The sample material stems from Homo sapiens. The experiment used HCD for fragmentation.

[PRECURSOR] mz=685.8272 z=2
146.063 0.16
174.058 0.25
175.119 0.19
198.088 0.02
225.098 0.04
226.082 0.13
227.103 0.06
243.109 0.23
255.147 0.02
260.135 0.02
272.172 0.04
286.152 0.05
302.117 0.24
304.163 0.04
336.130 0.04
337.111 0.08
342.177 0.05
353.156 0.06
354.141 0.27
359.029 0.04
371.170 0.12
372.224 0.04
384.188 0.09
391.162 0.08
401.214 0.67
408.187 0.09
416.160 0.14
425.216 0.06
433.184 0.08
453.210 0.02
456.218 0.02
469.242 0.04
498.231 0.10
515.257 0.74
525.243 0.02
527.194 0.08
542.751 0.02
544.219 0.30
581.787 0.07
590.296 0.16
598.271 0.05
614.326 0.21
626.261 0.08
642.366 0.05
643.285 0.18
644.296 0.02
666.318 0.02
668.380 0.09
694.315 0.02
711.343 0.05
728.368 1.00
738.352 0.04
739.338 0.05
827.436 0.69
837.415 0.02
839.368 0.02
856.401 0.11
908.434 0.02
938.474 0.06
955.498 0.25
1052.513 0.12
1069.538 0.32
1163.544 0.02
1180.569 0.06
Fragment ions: y1 +R (175.119), y2 +E (304.163), y3 +P (401.214), y4 +N (515.257), y5 +V (614.326), y6 +N (728.368), y7 +V (827.436), y8 +Q (955.498), y9 +N (1069.538), b1 +(ac)-M (174.058), b2 +Q (302.117), b3 +N (416.160), b4 +Q (544.219), b5 +V (643.285), b7 +NV (856.401), y2-H2O (286.152), y3-NH3 (384.188), y4-NH3 (498.231), y6-NH3 (711.343), y8-NH3 (938.474), y8-H2O++ (469.242), y9-NH3 (1052.513), y10-NH3 (1180.569), y10-H2O++ (590.296), b4-NH3 (527.194), b5-NH3 (626.261), b7-NH3 (839.368), a1 (146.063), int PE (227.103), int QN (243.109), int NQV (342.177), int QNQ (371.170), int NVNP (425.216), int NQVN (456.218)
Peptide call: (ac)-MQNQVNVNPER
Est. probability: 99%
Modified residues: acetylation on the N-terminus; Mass error: -0.7 ppm; Bond coverage: 10 of 10; Species: Homo sapiens; Observed mass: 1369.640 Da